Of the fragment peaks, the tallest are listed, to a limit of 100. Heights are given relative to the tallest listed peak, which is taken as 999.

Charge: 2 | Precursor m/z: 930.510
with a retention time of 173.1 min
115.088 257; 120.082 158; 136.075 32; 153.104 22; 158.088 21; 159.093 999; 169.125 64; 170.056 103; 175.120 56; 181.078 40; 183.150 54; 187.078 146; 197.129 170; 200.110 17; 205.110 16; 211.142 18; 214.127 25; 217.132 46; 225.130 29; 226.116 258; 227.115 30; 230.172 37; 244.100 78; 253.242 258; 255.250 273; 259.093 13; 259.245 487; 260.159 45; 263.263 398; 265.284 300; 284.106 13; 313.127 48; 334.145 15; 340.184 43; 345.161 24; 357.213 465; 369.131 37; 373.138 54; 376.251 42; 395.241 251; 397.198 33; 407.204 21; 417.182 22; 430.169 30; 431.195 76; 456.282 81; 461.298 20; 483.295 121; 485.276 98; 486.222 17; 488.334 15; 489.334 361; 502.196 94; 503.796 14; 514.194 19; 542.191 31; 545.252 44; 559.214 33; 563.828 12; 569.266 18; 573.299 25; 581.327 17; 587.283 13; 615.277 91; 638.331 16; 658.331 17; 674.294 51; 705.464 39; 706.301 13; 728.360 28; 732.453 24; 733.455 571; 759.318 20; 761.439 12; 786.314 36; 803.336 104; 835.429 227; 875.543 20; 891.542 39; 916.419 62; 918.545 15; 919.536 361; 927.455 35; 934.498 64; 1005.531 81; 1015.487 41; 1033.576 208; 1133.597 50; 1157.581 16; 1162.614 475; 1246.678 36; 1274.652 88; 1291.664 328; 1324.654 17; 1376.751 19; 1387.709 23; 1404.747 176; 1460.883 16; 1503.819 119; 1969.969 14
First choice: (+304.21)-ALPFWNEEIVPQI
Probability correct: 99%
PTMs: a TMTpro tag on the N-terminus
Explained intensity: 51%
Fragment matches:
120.082 → imm. F
159.093 → imm. W
183.150 → internal LP-CO
197.129 → internal VP
211.142 → internal LP
259.093 → internal EE
260.159 → y_2
340.184 → y_3-NH3
357.213 → y_3
373.138 → internal NEE
376.251 → b_1
430.169 → internal WNE
456.282 → y_4
486.222 → internal NEEI
489.334 → b_2
545.252 → internal PFWN
559.214 → internal WNEE
674.294 → internal PFWNE
705.464 → a_4
733.455 → b_4
803.336 → internal PFWNEE
891.542 → a_5
919.536 → b_5
1033.576 → b_6
1162.614 → b_7
1274.652 → y_10
1291.664 → b_8
1376.751 → a_9
1387.709 → b_9-NH3
1404.747 → b_9
1503.819 → b_10

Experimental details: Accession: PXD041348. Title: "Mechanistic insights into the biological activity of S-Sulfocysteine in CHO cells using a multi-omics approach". The sample was obtained from Cricetulus griseus. Recorded for this sample: run type: fraction series; strain: CHO-K1 GS; material: cells; extract: tryptic peptides, high pH reversed-phase fraction; fraction: fraction 3. Enzymatic digestion was performed using trypsin. The instrument used was timsTOF Pro.